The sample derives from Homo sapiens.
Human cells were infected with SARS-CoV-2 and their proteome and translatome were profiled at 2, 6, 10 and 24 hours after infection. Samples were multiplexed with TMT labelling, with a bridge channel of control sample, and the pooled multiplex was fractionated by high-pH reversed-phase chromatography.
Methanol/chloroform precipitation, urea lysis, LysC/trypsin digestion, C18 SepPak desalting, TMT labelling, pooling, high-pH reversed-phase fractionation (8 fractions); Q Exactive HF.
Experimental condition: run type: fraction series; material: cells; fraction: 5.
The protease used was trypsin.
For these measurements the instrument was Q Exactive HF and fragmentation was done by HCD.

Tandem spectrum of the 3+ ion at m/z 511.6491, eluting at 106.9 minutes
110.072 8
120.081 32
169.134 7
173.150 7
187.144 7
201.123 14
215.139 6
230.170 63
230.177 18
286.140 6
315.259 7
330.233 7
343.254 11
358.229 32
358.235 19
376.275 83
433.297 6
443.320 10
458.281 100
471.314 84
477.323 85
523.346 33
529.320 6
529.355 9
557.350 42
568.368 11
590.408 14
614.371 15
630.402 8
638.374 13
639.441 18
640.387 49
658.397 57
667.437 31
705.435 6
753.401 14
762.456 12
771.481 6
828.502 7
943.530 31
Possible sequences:
  (tmt)-LDVTLGDLTK(tmt), probability 99%
Modified residues: a TMT 6/10/11-plex tag on the N-terminus and a TMT 6/10/11-plex tag on K10 | Chemical formula: C63[13C]8H123N13[15N]2O21 | Monoisotopic mass: 1531.9227 Da | Mass error: +1.8 ppm | Matched intensity: 63% | Cleavages seen: 9 of 9 | From protein: Phosphatidylinositol 3,4,5-trisphosphate 5-phosphatase 2 (INPPL1, O15357) | Position in protein: 316-325 | Precursor neutral mass: 1531.925 Da | Order not shown by the fragments: none
Annotated peaks:
187.144  int(TL-CO)
201.123  int(VT)
215.139  int(TL)
230.170  whole tag
286.140  int(LGD)
315.259  a(1)
343.254  b(1)
376.275  y(1)
458.281  b(2)
477.323  y(2)
529.355  a(3)
557.350  b(3)
590.408  y(3)
630.402  a(4)
640.387  b(4)-H2O
658.397  b(4)
705.435  y(4)
762.456  y(5)
771.481  b(5)
828.502  b(6)
943.530  b(7)